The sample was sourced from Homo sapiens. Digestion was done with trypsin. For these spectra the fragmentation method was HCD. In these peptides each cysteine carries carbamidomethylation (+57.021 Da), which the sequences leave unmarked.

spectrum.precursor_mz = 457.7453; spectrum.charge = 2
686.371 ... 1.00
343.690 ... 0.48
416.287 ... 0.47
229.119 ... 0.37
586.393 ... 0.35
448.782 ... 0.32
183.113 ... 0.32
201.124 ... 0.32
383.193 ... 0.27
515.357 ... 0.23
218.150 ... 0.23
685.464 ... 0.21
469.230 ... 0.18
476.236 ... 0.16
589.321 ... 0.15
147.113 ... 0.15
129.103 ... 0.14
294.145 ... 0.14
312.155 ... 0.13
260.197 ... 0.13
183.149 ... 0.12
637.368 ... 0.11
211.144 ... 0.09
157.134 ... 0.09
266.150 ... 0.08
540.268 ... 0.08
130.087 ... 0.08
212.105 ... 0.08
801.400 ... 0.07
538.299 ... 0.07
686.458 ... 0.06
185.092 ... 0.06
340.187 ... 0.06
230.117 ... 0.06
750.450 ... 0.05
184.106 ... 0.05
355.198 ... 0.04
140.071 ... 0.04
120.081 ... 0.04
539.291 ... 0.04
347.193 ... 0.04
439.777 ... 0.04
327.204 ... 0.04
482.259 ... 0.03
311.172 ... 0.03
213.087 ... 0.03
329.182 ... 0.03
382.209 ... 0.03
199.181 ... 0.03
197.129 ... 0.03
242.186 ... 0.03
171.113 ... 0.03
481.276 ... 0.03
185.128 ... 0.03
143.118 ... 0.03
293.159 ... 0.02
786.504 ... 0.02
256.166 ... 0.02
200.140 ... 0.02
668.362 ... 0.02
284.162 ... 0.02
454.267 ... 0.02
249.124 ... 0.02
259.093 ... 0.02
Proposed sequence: LDPLEQ(deam)AK
Probability correct: 0.99
Next best: none in contention
Elemental formula: C40H67N9O15
Mass error: +0.4 ppm
Protein's organism: Homo sapiens
Measured neutral mass: 913.476 Da
Residues the ladder does not order: none
Ions assigned: 129.10 y_1-H2O, 130.09 y_1-NH3, 147.11 y_1, 200.14 y_2-H2O, 201.12 a_2, 218.15 y_2, 229.12 b_2, 329.18 y_3-H2O, 340.19 int PLE, 343.69 y_6²⁺, 347.19 y_3, 469.23 int PLEQ(deam), 476.24 y_4, 540.27 int PLEQ(deam)A, 589.32 y_5, 668.36 y_6-H2O, 686.37 y_6, 801.40 y_7